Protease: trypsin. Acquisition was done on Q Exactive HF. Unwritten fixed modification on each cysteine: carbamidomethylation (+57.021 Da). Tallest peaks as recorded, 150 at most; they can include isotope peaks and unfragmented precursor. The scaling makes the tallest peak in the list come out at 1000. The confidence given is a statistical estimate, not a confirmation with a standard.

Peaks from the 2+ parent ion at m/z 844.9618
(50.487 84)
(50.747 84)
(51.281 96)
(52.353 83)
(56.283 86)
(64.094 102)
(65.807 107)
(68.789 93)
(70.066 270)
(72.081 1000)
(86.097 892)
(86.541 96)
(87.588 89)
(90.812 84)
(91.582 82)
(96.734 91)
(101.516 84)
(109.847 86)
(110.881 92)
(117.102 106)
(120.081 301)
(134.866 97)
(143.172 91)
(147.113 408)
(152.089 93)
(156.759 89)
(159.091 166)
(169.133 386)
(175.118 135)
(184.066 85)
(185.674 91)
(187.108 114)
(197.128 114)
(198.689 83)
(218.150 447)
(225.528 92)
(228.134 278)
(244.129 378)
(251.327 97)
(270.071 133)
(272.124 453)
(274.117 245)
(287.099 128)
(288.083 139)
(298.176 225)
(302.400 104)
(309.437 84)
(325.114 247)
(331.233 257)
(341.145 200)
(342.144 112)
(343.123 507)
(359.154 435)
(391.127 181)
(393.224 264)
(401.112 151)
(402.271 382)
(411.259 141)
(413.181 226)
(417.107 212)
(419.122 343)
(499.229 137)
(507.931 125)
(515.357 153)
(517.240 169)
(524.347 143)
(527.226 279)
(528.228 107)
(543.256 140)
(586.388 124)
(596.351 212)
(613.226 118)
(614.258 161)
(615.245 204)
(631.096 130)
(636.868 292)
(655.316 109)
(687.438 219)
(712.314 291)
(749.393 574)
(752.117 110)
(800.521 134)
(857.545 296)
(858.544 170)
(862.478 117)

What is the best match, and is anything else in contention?
  DGVSWSTVGLTALALAK (confidence 99%)

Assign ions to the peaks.
y1 +K 147.113; y2 +A 218.150; y3 +L 331.233; y4 +A 402.271; y5 +L 515.357; y6 +A 586.388; y7 +T 687.438; y8 +L 800.521; y9 +G 857.545; b3 +DGV 272.124; b4 +S 359.154; b4-H2O 341.145; b5-H2O 527.226; b6-H2O 614.258; a3 244.129; Imm-V 72.081; Imm-L/I 86.097; Imm-W 159.091; b5-H2O isotope 528.228; y9 isotope 858.544